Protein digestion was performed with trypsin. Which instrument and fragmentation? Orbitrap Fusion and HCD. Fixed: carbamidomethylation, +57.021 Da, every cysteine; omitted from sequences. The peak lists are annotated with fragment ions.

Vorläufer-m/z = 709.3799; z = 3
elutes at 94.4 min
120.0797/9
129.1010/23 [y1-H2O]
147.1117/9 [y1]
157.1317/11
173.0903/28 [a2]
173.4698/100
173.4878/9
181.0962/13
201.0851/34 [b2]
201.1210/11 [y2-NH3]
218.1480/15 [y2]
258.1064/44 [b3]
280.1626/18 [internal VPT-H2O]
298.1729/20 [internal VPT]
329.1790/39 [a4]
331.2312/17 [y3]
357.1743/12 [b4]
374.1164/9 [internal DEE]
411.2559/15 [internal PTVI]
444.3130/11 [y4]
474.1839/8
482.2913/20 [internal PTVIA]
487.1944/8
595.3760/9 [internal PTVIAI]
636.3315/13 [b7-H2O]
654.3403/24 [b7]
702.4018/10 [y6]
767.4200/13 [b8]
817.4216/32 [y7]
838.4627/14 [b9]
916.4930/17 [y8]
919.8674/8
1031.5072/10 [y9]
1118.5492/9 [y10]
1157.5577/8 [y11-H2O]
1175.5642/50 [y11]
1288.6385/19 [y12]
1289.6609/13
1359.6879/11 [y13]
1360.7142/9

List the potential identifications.
AEGVPTVIAIGSDVDEEILAK
P(correct): 0.99

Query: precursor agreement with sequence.
That is an error of +1.1 ppm, since the calculated m/z is 709.3791.

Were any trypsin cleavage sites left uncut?
No, none.